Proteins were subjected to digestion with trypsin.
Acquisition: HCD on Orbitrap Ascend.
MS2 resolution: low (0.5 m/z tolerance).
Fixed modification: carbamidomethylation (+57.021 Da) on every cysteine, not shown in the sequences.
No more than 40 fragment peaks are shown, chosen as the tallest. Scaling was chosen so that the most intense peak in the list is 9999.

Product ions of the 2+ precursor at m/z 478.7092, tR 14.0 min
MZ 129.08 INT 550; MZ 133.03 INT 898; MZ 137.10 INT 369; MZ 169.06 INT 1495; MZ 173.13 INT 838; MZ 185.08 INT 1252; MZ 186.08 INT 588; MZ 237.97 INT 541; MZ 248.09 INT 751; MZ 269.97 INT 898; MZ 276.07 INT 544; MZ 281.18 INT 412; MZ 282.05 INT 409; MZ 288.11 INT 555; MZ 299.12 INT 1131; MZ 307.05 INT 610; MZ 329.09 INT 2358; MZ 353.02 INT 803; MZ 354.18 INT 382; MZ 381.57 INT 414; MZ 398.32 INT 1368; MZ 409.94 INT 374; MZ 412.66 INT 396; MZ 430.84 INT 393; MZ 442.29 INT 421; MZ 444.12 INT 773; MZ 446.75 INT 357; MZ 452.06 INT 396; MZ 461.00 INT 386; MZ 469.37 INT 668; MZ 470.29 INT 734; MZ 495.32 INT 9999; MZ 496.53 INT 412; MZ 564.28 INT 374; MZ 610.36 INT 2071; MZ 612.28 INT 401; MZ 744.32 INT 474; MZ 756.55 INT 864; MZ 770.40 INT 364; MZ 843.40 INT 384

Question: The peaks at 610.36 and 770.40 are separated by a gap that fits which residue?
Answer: Gap: 160.04 | Match: cysteine (C) with carbamidomethylation | Residue mass: 160.03

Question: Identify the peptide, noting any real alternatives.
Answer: EGCDPVNR(+10)
Match probability: 99%
Lower-ranked matches: n/a

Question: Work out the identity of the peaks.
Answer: 185.08 y1, 299.12 y2, 398.32 y3, 495.32 y4, 610.36 y5, 770.40 y6, 281.18 y2-H2O, 169.06 b2-H2O, 329.09 b3-H2O, 444.12 b4-H2O, 744.32 a7

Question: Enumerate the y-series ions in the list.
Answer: y1, y2, y3, y4, y5 and y6.

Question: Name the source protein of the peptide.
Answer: Prolyl endopeptidase (PREP, P48147), residues 253 to 260.